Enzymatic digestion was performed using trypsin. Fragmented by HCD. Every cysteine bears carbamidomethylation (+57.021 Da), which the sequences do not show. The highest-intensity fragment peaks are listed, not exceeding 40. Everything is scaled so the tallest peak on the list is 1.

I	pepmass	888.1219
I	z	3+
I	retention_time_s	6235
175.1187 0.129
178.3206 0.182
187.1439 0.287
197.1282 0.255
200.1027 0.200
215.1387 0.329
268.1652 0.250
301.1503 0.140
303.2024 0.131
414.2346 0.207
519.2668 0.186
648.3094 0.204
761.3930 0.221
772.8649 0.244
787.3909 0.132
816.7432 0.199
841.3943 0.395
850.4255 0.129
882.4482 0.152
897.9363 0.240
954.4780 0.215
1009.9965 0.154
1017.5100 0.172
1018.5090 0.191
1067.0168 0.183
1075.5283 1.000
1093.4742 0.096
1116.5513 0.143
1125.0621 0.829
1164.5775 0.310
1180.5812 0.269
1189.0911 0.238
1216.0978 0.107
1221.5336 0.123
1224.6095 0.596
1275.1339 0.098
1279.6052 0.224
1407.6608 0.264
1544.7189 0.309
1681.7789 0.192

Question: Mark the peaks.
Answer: 175.1187 = y1; 519.2668 = y4; 648.3094 = y5; 761.3930 = y6; 1017.5100 = y8; 1164.5775 = y9; 1279.6052 = y10; 1407.6608 = y11; 1544.7189 = y12; 772.8649 = y12++; 1681.7789 = y13; 841.3943 = y13++; 897.9363 = y14++; 954.4780 = y15++; 1018.5090 = y16++; 1075.5283 = y17++; 1125.0621 = y18++; 1189.0911 = y19++; 1224.6095 = y20++; 816.7432 = y20+++; 1275.1339 = y21++; 850.4255 = y21+++; 215.1387 = b2; 414.2346 = b4; 1009.9965 = y16-NH3++; 1067.0168 = y17-NH3++; 1116.5513 = y18-NH3++; 1180.5812 = y19-NH3++; 1216.0978 = y20-NH3++; 197.1282 = b2-H2O; 268.1652 = b3-H2O; 187.1439 = a2; 882.4482 = precursor-NH3+++; 200.1027 = int AQ; 301.1503 = int TAQ

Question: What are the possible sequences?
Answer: LTAQVNQIIHHQDFQQLESAWR (confidence 0.99)